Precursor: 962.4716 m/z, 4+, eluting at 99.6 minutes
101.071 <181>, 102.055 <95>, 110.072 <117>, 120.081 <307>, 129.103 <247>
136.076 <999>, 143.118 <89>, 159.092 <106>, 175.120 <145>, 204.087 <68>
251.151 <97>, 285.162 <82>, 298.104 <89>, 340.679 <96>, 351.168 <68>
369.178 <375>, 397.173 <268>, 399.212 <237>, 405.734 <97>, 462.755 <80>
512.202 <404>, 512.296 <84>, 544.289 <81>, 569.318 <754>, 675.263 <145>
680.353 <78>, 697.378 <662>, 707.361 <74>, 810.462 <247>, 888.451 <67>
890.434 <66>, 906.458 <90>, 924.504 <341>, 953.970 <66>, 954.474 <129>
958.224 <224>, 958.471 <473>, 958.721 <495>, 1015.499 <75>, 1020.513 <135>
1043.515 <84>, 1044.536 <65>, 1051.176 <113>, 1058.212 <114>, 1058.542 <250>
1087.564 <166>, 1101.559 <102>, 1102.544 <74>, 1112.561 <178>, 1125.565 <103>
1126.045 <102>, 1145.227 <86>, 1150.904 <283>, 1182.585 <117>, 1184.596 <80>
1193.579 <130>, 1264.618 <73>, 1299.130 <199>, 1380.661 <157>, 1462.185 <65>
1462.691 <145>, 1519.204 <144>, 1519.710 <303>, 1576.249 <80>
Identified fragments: 175.120 [y1 +R], 399.212 [y3 +SH], 512.296 [y4 +I], 569.318 [y5 +G], 285.162 [y5 2+], 697.378 [y6 +Q], 810.462 [y7 +L], 405.734 [y7 2+], 924.504 [y8 +N], 462.755 [y8 2+], 1087.564 [y9 +Y], 544.289 [y9 2+], 1020.513 [y24 3+], 1058.212 [y25 3+ +L], 1112.561 [y26 3+ +Y], 1150.904 [y27 3+ +D], 298.104 [b3 +[Gln->pyro-Glu]-QDA], 397.173 [b4 +V], 512.202 [b5 +D], 675.263 [b6 +Y], 1193.579 [b19 2+], 1299.130 [b21 2+ +PN], 1380.661 [b22 2+ +Y], 1462.185 [b23 2+ +Y], 1519.204 [b24 2+ +N], 680.353 [y6-NH3], 340.679 [y6-NH3 2+], 369.178 [a4], 958.224 [prec-NH3 4+], 101.071 [Imm-Q], 110.072 [Imm-H], 120.081 [Imm-F], 136.076 [Imm-Y], 159.092 [Imm-W], 958.471 [prec-NH3 4+ M+1], 958.721 [prec-NH3 4+ M+2], 1058.542 [y25 3+ M+1], 1462.691 [b23 2+ M+1], 1519.710 [b24 2+ M+1]
Possible sequences:
#1 [Gln->pyro-Glu]-QDAVDYLTWTFLYRRMTQNPNYYNLQGISHR (0.99)
Mods: cyclisation to pyroglutamate on the N-terminus
Molecular formula: C174H252N48O50S
Precursor mass error: +5.2 ppm
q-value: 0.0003
Species: Homo sapiens
Order not fixed by the main ion series: Q1-A3, T8-N19, P20-N21, S29-H30

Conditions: The biological material was derived from Homo sapiens. Experimental condition: genotype: PCSK1 and PCSK2 double knockout. The proteins underwent trypsin digestion. The spectra were recorded on Orbitrap Exploris 480.